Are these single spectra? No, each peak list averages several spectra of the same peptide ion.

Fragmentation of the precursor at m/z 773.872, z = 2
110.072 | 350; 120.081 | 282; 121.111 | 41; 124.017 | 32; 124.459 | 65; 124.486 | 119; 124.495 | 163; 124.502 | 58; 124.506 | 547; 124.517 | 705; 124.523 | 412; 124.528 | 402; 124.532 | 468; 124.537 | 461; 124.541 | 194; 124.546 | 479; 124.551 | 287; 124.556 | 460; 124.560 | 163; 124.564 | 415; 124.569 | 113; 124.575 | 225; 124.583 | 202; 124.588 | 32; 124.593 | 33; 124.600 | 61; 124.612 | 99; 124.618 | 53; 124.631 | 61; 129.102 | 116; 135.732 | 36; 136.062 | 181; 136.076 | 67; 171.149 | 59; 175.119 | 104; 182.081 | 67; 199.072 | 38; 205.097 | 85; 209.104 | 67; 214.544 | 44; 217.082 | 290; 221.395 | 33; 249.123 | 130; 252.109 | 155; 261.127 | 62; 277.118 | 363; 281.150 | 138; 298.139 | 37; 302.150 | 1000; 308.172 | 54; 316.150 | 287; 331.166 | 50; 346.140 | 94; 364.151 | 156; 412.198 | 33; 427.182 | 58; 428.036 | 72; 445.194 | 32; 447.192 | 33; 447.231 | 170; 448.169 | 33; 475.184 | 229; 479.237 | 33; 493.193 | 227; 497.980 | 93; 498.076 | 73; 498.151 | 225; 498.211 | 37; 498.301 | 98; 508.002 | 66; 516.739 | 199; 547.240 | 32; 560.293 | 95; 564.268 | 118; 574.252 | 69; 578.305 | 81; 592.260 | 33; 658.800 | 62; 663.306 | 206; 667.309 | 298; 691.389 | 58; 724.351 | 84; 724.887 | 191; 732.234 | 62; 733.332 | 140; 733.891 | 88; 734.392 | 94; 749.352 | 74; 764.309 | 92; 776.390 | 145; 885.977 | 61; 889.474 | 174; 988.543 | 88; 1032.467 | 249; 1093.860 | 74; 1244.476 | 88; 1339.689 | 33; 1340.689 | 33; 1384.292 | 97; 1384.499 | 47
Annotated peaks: 175.119 (y1 +R); 447.231 (y4 +SGQ); 663.306 (y6 +TD); 776.390 (y7 +I); 889.474 (y8 +L); 988.543 (y9 +V); 724.887 (precursor-H3PO4^2+); 110.072 (imm(H))
Likeliest peptide: H(ph)NVQVLITDSGQR
How sure: good
Alternatives: none in contention
Mods: phosphorylation on H1 | Formula: C61H104N21O24P | Calculated monoisotopic mass: 1545.7301 Da | Intensity explained: 9% | Cleavages seen: 6 of 12 | Organism: Escherichia coli | Residues the ladder does not order: H1-Q4, T8-D9, S10-Q12

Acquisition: Origin (species): Escherichia coli. Fragmented by HCD.